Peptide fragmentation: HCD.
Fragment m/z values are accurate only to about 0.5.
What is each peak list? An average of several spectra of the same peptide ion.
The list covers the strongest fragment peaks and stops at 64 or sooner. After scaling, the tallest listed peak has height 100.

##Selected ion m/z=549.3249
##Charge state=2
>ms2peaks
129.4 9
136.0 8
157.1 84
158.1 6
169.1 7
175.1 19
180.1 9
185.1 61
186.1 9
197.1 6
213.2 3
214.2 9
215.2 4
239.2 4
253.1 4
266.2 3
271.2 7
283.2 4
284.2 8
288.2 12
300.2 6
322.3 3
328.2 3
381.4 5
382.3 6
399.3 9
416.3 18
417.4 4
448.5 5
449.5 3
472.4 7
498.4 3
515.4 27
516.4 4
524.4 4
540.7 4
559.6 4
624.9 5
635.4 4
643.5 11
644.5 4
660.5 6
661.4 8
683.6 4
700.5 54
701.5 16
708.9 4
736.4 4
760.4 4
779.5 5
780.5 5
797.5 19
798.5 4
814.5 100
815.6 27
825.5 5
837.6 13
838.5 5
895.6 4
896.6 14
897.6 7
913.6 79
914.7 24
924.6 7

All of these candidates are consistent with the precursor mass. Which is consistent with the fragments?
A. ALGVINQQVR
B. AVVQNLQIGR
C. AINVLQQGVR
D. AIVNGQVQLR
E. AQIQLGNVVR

D, that is, AIVNGQVQLR. Totals of matched b and y ions: 5 for A, 3 for B, 4 for C, 11 for D and 2 for E.

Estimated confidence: confident
Peak identities: y7 = 814.5, a2 = 157.1, y8 = 913.6, b2 = 185.1, y6 = 700.5, y7 isotope = 815.6, y4 = 515.4, y8 isotope = 914.7, y1 = 175.1, y7-NH3 = 797.5, y3 = 416.3, y6 isotope = 701.5, y8-NH3 = 896.6, y2 = 288.2, y5 = 643.5, y3-NH3 = 399.3, b3 = 284.2, y8-NH3 isotope = 897.6, y2-NH3 = 271.2, b4-NH3 = 381.4, y7-NH3 isotope = 798.5, y5 isotope = 644.5, y4 isotope = 516.4, y3 isotope = 417.4, y5++ = 322.3, b3-H2O = 266.2, y4-NH3 = 498.4